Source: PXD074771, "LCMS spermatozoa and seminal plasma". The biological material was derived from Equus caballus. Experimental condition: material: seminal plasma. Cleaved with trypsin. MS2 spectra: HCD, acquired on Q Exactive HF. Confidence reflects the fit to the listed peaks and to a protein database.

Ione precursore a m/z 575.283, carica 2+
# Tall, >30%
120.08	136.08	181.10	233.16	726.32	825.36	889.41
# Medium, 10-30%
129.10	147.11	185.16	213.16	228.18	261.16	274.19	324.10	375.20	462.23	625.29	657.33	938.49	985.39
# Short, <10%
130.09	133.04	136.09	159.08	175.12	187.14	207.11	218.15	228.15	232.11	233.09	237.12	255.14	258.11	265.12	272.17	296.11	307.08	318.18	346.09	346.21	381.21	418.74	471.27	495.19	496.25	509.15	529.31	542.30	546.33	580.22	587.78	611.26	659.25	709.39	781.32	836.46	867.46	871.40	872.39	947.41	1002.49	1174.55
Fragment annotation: 147.11 = y1 +K | 318.18 = y3 +GN | 375.20 = y4 +G | 462.23 = y5 +S | 625.29 = y6 +Y | 1002.49 = y9 +IYT | 261.16 = b2 +FI | 889.41 = b8 | 129.10 = y1-H2O | 130.09 = y1-NH3 | 871.40 = b8-H2O | 233.16 = a2 | 237.12 = internal YT-CO | 265.12 = internal YT | 120.08 = imm. F | 136.08 = imm. Y
Best candidate: FIYTYSGGNK [near certain, 99%]
Molecular formula: C54H76N12O16
Theoretical neutral mass: 1148.5502 Da
Source protein: ATP binding cassette subfamily A member 14 (ABCA14, F6UX18)
Probably co-isolated: DAALHAAC(+57.02)HVQPSATLDAAQPR (4+, m/z 575.79): 175.12 = y1 | 258.11 = b3 | 272.17 = y2 | 471.27 = y4 | 542.30 = y5 | 657.33 = y6 | 947.41 = b9 | 1174.55 = b11